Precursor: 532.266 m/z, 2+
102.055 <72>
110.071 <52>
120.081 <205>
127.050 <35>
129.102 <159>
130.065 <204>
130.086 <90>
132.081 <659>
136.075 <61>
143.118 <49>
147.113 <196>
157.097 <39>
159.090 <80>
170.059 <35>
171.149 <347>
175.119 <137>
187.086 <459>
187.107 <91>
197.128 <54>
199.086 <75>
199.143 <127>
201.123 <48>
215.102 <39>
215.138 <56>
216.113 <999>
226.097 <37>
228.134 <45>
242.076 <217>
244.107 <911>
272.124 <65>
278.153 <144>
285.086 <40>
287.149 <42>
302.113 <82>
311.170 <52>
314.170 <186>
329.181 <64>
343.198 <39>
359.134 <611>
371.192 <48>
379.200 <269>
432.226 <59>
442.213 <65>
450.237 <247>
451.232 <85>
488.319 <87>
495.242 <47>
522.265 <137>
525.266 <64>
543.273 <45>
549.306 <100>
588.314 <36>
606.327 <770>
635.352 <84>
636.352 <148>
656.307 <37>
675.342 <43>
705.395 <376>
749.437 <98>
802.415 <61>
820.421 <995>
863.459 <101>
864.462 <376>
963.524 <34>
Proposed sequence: GWDVGVATMK, high
Modifications: none
Chemical formula: C47H74N12O14S
Calculated monoisotopic mass: 1062.5168 Da
Explained intensity: 59%
Backbone bonds with an ion: 8 of 9
Protein's organism: Marchantia polymorpha
Annotation:
- 147.113: y1
- 278.153: y2
- 379.200: y3
- 450.237: y4
- 549.306: y5
- 606.327: y6
- 705.395: y7
- 820.421: y8
- 244.107: b2
- 359.134: b3
- 129.102: y1-H2O
- 130.086: y1-NH3
- 432.226: y4-H2O
- 588.314: y6-H2O
- 802.415: y8-H2O
- 495.242: y9-NH3(2+)
- 226.097: b2-H2O
- 216.113: a2
- 157.097: internal-VG
- 187.107: internal-DV-CO
- 215.102: internal-DV
- 228.134: internal-GVA
- 272.124: internal-DVG
- 302.113: internal-WD
- 329.181: internal-GVAT
- 371.192: internal-DVGV
- 159.090: immonium W

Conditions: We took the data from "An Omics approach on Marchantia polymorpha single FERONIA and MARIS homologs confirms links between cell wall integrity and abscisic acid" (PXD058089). The biological source of the sample is Marchantia polymorpha. Sample conditions: run type: fraction series; material: thallus with rhizoids; pooled conditions: Tak-1, Tak-2, Mpfer-1, Mpmri-1; extract: strong cation exchange fractionation; fraction: SCX fraction 7. Protease used: trypsin. Data were collected with HCD fragmentation on Q Exactive Plus.